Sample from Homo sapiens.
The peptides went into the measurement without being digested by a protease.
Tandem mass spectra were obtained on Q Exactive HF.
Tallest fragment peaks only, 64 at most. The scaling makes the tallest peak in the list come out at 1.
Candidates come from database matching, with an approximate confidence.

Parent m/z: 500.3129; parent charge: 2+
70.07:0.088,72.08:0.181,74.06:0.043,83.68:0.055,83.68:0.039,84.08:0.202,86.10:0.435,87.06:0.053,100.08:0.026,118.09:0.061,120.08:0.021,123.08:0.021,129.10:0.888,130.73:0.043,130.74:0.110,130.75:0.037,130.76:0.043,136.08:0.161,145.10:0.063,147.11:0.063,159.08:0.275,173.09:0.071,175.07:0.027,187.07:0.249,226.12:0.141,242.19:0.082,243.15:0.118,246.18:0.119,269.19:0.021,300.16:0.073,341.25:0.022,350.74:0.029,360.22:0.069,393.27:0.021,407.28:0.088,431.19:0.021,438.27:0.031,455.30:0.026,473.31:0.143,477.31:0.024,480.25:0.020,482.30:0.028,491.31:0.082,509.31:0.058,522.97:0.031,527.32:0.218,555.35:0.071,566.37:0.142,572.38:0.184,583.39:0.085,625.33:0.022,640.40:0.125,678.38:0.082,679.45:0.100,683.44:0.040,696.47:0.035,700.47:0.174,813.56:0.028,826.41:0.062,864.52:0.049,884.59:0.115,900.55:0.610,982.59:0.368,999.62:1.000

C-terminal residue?
Valine [V].

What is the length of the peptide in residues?
Residue count: 9.

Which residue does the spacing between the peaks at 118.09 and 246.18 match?
The distance between the peaks is 128.09, which fits the residue mass of lysine (K), 128.09.

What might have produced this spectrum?
1. DALKVINKV (prob. 0.99)

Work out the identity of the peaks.
  72.08 imm V
  84.08 imm K-NH3
  86.10 imm L/I
  87.06 imm N
  100.08 y1-H2O+
  118.09 y1+
  159.08 a2+
  187.07 b2+
  246.18 y2+
  300.16 b3+
  341.25 internal LKV
  350.74 y6++
  360.22 y3+
  407.28 y7++
  455.30 y4-H2O+
  473.31 y4+
  491.31 precursor-H2O++
  509.31 b5-H2O+
  527.32 b5+
  555.35 y5-NH3+
  572.38 y5+
  640.40 b6+
  683.44 y6-NH3+
  700.47 y6+
  813.56 y7+
  884.59 y8+
  999.62 precursor+

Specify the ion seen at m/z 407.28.
The signal at m/z 407.28 corresponds to y7++, namely the last 7 residues (LKVINKV), charge 2+.

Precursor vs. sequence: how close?
That is an error of -1.2 ppm, since the calculated m/z is 500.3135.